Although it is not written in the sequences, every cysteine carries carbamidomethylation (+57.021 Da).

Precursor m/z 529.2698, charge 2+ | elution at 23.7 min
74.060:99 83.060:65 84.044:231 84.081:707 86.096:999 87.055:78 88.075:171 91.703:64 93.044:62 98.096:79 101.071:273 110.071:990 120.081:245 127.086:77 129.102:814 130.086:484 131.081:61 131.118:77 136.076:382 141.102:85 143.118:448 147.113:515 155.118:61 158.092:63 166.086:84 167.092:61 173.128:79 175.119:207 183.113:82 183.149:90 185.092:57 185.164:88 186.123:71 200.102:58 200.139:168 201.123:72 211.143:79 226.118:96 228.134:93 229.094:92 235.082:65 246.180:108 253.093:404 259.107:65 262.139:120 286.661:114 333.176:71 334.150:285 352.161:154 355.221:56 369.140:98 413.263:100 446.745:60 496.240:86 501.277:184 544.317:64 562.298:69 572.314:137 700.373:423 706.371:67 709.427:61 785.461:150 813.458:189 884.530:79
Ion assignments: 86.096 immonium L/I, 110.071 immonium H, 129.102 y1-H2O+, 84.081 immonium K-NH3, 147.113 y1+, 130.086 y1-NH3+, 253.093 b2+, 136.076 immonium Y, 334.150 b3-H2O+, 352.161 b3+, 262.139 y2+, 496.240 y4+, 333.176 y3+, 562.298 b5+, 706.371 y6+, 235.082 b2-H2O+
Top candidate: HDVPIYADK
ID confidence: 99%
PTMs: none; Chemical formula: C48H72N12O15; Intensity explained: 53%; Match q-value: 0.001; Order not fixed by the main ion series: H1-D2, P4-I5

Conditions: The proteins were cleaved with trypsin. Peptide fragmentation: HCD.